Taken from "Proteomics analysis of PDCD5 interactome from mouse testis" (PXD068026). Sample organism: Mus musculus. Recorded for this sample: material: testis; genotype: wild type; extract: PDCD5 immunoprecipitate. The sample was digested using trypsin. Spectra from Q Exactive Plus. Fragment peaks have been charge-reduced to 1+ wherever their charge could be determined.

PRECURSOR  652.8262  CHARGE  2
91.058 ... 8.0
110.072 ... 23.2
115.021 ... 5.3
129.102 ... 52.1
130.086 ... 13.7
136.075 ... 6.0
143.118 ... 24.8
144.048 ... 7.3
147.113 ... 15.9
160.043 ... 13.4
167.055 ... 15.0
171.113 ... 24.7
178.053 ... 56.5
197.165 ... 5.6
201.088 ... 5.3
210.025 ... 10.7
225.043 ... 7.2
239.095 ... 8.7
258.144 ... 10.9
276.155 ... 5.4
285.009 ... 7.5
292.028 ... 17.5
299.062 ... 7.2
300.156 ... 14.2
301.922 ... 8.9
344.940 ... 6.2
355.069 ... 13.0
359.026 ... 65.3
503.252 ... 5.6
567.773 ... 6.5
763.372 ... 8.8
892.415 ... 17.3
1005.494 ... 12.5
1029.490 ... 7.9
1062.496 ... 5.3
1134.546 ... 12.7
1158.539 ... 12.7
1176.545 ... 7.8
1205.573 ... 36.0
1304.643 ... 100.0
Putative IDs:
#1 VAEIEHAEKEK with a sodium ion in place of a proton (+21.982 Da) (unlocalised) - good
Organism: Mus musculus
Neutral mass: 1303.638 Da
Assigned peaks: 110.07 [imm(H)] | 129.10 [y1-H2O] | 130.09 [y1-NH3] | 143.12 [a2] | 147.11 [y1] | 171.11 [b2] | 258.14 [y2-H2O] | 276.16 [y2] | 300.16 [b3] | 503.25 [y8++] | 567.77 [y9++] | 763.37 [y6] | 892.42 [y7] | 1005.49 [y8] | 1029.49 [b9] | 1134.55 [y9] | 1158.54 [b10] | 1205.57 [y10] | 1304.64 [parent]